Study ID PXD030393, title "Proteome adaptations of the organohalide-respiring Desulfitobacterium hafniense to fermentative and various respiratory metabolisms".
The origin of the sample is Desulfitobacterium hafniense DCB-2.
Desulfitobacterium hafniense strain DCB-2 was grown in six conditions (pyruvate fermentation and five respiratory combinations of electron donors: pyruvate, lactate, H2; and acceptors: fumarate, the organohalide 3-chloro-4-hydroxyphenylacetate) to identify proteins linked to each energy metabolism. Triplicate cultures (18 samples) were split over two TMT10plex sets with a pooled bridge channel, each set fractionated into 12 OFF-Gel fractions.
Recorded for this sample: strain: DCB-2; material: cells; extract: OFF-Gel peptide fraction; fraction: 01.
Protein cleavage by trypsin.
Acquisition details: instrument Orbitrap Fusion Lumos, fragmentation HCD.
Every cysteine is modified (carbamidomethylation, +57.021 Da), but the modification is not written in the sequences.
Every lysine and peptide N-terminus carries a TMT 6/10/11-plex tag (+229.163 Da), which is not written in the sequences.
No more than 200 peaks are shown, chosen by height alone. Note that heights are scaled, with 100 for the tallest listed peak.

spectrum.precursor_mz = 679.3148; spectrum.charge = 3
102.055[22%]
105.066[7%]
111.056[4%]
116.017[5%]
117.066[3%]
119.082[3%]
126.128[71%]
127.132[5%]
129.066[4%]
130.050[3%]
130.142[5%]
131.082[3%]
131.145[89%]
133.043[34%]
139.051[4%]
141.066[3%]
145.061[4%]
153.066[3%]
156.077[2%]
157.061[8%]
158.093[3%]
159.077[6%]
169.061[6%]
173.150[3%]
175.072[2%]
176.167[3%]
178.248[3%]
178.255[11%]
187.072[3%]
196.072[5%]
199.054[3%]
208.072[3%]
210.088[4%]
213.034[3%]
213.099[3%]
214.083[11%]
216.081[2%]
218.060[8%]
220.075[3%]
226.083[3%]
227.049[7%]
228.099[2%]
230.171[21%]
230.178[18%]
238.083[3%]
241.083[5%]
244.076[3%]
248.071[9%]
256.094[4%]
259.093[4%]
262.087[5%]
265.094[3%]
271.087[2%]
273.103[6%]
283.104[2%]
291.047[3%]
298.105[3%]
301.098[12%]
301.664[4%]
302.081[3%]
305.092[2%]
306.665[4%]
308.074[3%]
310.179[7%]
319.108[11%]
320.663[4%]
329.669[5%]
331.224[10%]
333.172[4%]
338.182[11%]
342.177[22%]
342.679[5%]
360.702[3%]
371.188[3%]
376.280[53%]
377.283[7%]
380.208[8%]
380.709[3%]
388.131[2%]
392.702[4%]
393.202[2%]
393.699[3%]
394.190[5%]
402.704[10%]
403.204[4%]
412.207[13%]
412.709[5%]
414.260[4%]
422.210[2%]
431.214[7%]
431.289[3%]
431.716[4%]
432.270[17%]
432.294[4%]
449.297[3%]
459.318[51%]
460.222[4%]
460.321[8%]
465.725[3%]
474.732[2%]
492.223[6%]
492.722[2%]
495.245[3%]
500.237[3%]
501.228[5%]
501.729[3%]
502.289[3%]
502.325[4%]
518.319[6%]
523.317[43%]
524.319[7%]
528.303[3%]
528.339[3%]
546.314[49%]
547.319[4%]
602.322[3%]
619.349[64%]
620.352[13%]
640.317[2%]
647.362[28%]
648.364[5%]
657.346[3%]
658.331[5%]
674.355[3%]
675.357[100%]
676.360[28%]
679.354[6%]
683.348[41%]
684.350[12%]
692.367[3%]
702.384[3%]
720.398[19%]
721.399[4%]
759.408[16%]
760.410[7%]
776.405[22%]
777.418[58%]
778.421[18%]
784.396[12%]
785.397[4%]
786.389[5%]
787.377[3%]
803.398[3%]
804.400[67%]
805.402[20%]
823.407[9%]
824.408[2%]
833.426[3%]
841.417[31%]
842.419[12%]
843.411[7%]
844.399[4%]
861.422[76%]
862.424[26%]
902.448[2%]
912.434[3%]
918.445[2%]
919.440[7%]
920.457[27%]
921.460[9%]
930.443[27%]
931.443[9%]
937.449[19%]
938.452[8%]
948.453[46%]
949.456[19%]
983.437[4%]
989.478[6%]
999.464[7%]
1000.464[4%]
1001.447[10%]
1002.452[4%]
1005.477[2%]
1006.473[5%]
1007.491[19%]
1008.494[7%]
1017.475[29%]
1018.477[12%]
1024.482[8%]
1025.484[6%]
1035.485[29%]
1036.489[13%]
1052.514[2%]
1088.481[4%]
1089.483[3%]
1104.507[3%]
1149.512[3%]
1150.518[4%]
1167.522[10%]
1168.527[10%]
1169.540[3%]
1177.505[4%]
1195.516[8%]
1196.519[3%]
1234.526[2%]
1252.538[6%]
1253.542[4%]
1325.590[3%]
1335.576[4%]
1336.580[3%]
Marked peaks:
  376.280 y1
  523.317 y2
  683.348 y3
  342.177 y3++
  784.396 y4
  392.702 y4++
  841.417 y5
  1001.447 y6
  501.228 y6++
  1088.481 y7
  331.224 b1
  432.270 b2
  546.314 b3
  675.357 b4
  804.400 b5
  861.422 b6
  948.453 b7
  1035.485 b8
  1195.516 b9
  1252.538 b10
  459.318 y2-CH4SO
  619.349 y3-CH4SO
  310.179 y3-CH4SO++
  720.398 y4-CH4SO
  360.702 y4-CH4SO++
  777.418 y5-CH4SO
  823.407 y5-H2O
  412.207 y5-H2O++
  937.449 y6-CH4SO
  983.437 y6-H2O
  492.223 y6-H2O++
  1024.482 y7-CH4SO
  414.260 b2-H2O
  528.303 b3-H2O
  657.346 b4-H2O
  658.331 b4-NH3
  786.389 b5-H2O
  787.377 b5-NH3
  843.411 b6-H2O
  844.399 b6-NH3
  930.443 b7-H2O
  1017.475 b8-H2O
  1177.505 b9-H2O
  1234.526 b10-H2O
  1335.576 b11-H2O
  518.319 a3
  647.362 a4
  776.405 a5
  833.426 a6
  920.457 a7
  1007.491 a8
  1167.522 a9
  117.066 int GS-CO
  131.082 int GT-CO
  141.066 int GT-H2O
  145.061 int GS
  157.061 int SS-H2O
  159.077 int GT
  169.061 int EG-H2O
  175.072 int SS
  187.072 int EG
  218.060 int CG
  220.075 int SC-CO
  241.083 int EE-H2O
  244.076 int TC-H2O
  248.071 int SC
  259.093 int EE
  262.087 int TC
  301.098 int CGT-H2O
  305.092 int SCG
  308.074 int CM(ox)
  319.108 int CGT
  102.055 imm(E)
  133.043 imm(C(cam))
  230.171 tag ion
  126.128 reporter
  127.132 reporter
  130.142 reporter
  131.145 reporter
  342.679 y3++ M+1
  377.283 y1 M+1
  393.202 y4++ M+1
  412.709 y5-H2O++ M+1
  460.321 y2-CH4SO M+1
  492.722 y6-H2O++ M+1
  501.729 y6++ M+1
  524.319 y2 M+1
  547.319 b3 M+1
  620.352 y3-CH4SO M+1
  648.364 a4 M+1
  676.360 b4 M+1
  684.350 y3 M+1
  721.399 y4-CH4SO M+1
  778.421 y5-CH4SO M+1
  785.397 y4 M+1
  805.402 b5 M+1
  824.408 y5-H2O M+1
  842.419 y5 M+1
  862.424 b6 M+1
  921.460 a7 M+1
  931.443 b7-H2O M+1
  938.452 y6-CH4SO M+1
  949.456 b7 M+1
  1002.452 y6 M+1
  1008.494 a8 M+1
  1018.477 b8-H2O M+1
  1025.484 y7-CH4SO M+1
  1036.489 b8 M+1
  1089.483 y7 M+1
  1168.527 a9 M+1
  1169.540 a9 M+2
  1196.519 b9 M+1
  1253.542 b10 M+1
  1336.580 b11-H2O M+1
Rank 1: TTNEEGSSCGTCM(ox)K (very high, 99%)
Formula: C73[13C]8H136N20[15N]2O32S3 | Protein: 3-chloro-4-hydroxyphenylacetate reductive dehalogenase (cprA, P81594) | Taxon: Desulfitobacterium hafniense | Order taken from the database: none